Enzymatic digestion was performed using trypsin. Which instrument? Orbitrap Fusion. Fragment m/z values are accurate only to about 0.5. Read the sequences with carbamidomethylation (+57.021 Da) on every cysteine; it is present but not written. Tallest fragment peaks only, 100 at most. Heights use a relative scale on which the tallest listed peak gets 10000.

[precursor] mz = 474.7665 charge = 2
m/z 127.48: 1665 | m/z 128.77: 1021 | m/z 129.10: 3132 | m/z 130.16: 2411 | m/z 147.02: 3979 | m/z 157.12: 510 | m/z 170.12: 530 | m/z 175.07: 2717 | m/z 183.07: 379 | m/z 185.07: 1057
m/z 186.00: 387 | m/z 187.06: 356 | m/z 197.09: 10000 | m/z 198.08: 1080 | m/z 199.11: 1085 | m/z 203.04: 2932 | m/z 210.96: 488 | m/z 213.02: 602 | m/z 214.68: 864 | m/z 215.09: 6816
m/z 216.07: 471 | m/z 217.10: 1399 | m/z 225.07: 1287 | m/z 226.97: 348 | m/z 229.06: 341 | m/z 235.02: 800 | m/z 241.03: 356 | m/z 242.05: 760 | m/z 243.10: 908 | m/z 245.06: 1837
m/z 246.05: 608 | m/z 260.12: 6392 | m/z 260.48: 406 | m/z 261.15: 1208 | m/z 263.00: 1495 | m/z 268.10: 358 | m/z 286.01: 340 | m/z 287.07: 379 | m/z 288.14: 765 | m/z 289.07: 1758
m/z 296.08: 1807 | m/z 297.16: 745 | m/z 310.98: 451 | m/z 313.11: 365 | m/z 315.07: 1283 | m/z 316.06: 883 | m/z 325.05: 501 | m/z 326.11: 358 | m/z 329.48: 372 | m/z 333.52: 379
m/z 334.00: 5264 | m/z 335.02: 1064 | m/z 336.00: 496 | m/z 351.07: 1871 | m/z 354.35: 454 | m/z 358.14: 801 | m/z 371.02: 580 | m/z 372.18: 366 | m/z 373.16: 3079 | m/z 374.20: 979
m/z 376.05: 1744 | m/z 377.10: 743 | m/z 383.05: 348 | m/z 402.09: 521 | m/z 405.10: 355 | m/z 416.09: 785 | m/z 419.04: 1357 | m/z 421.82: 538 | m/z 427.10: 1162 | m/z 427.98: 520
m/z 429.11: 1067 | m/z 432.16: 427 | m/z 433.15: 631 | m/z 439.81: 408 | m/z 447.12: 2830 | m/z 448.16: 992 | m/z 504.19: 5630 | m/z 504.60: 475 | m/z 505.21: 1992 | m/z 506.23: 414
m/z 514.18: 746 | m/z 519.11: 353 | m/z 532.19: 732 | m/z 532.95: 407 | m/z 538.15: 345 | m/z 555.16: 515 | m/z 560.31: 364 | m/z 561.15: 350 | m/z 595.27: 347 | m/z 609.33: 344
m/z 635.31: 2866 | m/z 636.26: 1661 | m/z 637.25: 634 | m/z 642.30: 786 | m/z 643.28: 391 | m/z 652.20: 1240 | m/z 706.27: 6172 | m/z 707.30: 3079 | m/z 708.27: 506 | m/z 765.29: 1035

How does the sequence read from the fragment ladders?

The 2+ precursor at m/z 474.7665 corresponds to a neutral mass of 947.518 Da.

y ladder from the C-terminus, baseline water + proton = 19.018:
y1 147.02: +128.00 = K/Q
y2 260.12: +113.10 = L/I
y3 373.16: +113.04 = L/I
y4 504.19: +131.03 = M
y5 635.31: +131.12 = M
y6 706.27: +70.96 = A
Intact peptide (MH+) less the final y ion: 242.26 = tentatively E + L/I, or K/Q + N, order unknown

Putting the steps together: <gap 242.26>AMMLL(K/Q). This is not a full sequence. L = Leu or Ile.

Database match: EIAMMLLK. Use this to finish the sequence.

The gap of 242.26 is EI, calculated 242.127.
Whole peptide: calculated 947.518 Da, measured 947.518.

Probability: 99%
Annotated peaks: y1 (147.02), y2 (260.12), y3 (373.16), y4 (504.19), y5 (635.31), y6 (706.27), y1-H2O (129.10), y2-H2O (242.05), b2-H2O (225.07), b3-H2O (296.08), b4-H2O (427.10), a2 (215.09), a3 (286.01), b2 or y2-NH3 (243.10), y3 iso1 (374.20), y6 iso1 (707.30)